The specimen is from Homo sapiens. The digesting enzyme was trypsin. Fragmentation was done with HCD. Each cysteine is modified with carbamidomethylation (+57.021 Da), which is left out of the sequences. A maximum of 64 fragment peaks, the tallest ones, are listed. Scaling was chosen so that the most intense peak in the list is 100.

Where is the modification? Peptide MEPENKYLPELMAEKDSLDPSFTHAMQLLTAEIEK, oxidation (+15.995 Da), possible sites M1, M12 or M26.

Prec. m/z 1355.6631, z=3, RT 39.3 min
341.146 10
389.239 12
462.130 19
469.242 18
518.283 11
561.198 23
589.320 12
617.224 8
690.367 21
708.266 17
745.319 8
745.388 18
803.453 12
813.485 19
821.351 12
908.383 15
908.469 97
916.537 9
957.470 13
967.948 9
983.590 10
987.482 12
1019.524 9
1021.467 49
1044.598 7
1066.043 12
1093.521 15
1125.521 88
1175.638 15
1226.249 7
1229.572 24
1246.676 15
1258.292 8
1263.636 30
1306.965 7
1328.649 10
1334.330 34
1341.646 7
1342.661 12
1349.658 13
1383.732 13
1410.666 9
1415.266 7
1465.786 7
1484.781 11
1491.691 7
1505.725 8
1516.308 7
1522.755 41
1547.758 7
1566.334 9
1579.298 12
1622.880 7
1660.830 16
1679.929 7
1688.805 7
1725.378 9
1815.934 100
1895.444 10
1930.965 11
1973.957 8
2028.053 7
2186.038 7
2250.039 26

The modification must be on M1, not on M12, to fit b8 at 1021.467, y27²⁺ at 1522.755 and y29²⁺ at 1660.830. M1, not M26, is consistent with y16²⁺ at 908.469, b19²⁺ at 1125.521 and y16 at 1815.934. The location is M1: M[Oxidation]EPENKYLPELMAEKDSLDPSFTHAMQLLTAEIEK.

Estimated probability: 99%
Fragment assignments:
341.146  internal-PEN
389.239  y3
469.242  internal-PENK
518.283  y4
589.320  y5
617.224  b5
690.367  y6
745.319  b6
745.388  internal-PENKYL
803.453  y7
908.383  b7
908.469  y16²⁺
916.537  y8
957.470  y17-NH3²⁺
967.948  b16²⁺
1021.467  b8
1044.598  y9
1066.043  y19²⁺
1125.521  b19²⁺
1175.638  y10
1246.676  y11
1263.636  y33³⁺
1334.330  parent-CH4SO³⁺
1349.658  parent-H2O³⁺
1383.732  y12
1484.781  y13
1491.691  b12
1522.755  y27²⁺
1579.298  y28²⁺
1660.830  y29²⁺
1815.934  y16
1930.965  y17
2186.038  b19-CH4SO
2250.039  b19